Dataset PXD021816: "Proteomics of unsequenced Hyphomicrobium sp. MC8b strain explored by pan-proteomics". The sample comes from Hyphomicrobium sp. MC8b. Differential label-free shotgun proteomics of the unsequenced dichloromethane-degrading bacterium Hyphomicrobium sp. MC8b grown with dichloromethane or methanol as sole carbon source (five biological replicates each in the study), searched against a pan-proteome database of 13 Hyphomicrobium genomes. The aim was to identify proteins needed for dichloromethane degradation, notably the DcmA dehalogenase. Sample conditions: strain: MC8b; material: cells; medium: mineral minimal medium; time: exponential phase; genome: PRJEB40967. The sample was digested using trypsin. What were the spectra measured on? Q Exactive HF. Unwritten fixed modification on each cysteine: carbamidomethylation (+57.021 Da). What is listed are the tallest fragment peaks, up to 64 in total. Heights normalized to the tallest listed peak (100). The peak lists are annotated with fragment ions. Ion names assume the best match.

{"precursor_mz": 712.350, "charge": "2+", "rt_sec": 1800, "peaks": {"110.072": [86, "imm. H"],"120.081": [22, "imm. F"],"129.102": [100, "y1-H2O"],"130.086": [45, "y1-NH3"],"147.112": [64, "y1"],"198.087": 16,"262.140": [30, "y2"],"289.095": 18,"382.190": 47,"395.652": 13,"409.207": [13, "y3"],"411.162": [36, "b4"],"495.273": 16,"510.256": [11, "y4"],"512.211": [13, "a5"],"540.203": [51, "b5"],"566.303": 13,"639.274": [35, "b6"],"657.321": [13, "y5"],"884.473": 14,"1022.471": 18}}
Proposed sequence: TGDHEVKFTFDK
Reliability: 0.99
Alternatives: nothing close
Mods: none | Share of listed intensity explained: 77% | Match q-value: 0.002 | Measured neutral mass: 1422.685 Da